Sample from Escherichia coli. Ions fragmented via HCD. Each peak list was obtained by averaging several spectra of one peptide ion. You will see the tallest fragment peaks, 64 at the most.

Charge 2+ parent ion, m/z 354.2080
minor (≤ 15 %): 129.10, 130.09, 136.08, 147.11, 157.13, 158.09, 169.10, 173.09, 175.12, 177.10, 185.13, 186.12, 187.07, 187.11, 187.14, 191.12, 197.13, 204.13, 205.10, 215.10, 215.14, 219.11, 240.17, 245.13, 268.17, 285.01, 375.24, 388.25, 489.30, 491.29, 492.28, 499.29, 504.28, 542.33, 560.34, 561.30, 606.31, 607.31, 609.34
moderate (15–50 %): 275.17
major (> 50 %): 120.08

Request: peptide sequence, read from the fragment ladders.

Precursor m/z = 354.2080, charge = 2+, neutral mass = 706.401 Da.

y series, reading in from the C-terminus, initial value water plus a proton (19.018):
y1 147.11: +128.09 = K
y2 204.13: +57.02 = G
y3 275.17: +71.04 = A
y4 388.25: +113.08 = L/I
y5 489.30: +101.05 = T
y6 560.34: +71.04 = A
From the final y ion to the whole peptide (MH+): 147.07 = F

b ions, from the N-terminus, starting at a proton (1.007):
b2 219.11: +218.10 = possibly A + F (order not shown)
b ion 504.28: +285.17 = a stretch that the mass alone does not identify
How far from the last b ion to MH+ minus water? 185.12 = possibly G + K (order not shown)

Peptide: FATLAGK | calculated mass: 706.401 Da. Note that the steps do not separate L from I.

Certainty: high
Interpreted peaks:
mz,ion
120.08,imm. F
275.17,y3
204.13,y2
191.12,a2
129.10,y1-H2O
489.30,y5
187.14,TL-CO internal
560.34,y6
147.11,y1
215.14,TL internal
388.25,y4
219.11,b2
130.09,y1-NH3
542.33,y6-H2O
186.12,y2-H2O
504.28,b5
197.13,TL-H2O internal
187.11,y2-NH3
157.13,LA-CO internal
173.09,AT internal
185.13,LA internal